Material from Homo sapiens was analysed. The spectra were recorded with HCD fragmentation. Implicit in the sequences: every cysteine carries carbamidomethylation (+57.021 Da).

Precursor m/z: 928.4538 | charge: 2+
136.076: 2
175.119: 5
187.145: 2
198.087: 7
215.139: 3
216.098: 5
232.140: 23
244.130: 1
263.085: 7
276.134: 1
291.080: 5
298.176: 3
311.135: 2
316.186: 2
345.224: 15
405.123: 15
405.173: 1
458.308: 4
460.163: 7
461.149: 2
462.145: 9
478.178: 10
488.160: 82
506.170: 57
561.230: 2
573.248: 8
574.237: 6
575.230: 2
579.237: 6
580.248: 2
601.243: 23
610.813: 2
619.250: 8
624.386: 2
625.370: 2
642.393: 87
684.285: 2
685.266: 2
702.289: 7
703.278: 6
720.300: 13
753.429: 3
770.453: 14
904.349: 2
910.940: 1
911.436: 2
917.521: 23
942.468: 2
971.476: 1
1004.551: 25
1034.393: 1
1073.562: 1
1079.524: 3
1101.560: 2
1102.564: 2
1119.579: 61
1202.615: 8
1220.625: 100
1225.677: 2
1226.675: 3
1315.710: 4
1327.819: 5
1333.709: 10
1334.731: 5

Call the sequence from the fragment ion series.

The 2+ precursor ion, m/z 928.4538, has neutral mass 1854.893 Da.

Beginning at water plus a proton (19.018), read the y ions from the C-terminus:
y1 175.119: +156.101 = R
y2 232.140: +57.021 = G
y3 345.224: +113.084 = L/I
y4 458.308: +113.084 = L/I
y6 642.393: +184.085 = maybe P + S; order not shown
y7 770.453: +128.060 = Q
y8 917.521: +147.068 = F
y9 1004.551: +87.030 = S
y10 1119.579: +115.028 = maybe D
y11 1220.625: +101.046 = T
y12 1333.709: +113.084 = L/I
Beyond the last y ion, up to the whole peptide (MH+): 522.19 = a gap, left open

Putting the steps together: <522.19>LT<115.028>SFQ<184.085>LLGR. This is not a full sequence. L = Leu or Ile.

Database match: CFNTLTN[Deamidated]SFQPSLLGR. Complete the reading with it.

The gap of 522.19 is C[Carbamidomethyl]FNT, calculated 522.190.
The gap of 115.028 is N[Deamidated], calculated 115.027.
The gap of 184.085 is PS, calculated 184.085.
Calculated mass 1854.893 Da; observed 1854.893 Da.

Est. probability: 99%
Ions assigned:
175.119  y1
232.140  y2
345.224  y3
458.308  y4
642.393  y6
770.453  y7
917.521  y8
1004.551  y9
1119.579  y10
1220.625  y11
610.813  y11(2+)
1333.709  y12
624.386  y6-18
625.370  y6-17
753.429  y7-17
1101.560  y10-18
1202.615  y11-18
1315.710  y12-18
405.123  b3-17
506.170  b4-17
619.250  b5-17
720.300  b6-17
187.145  int(TL-28)
198.087  int(NT-18)
215.139  int(TL)
216.098  int(NT)
276.134  int(FQ)
298.176  int(PSL)
316.186  int(TLT)
1102.564  y10-18 M+1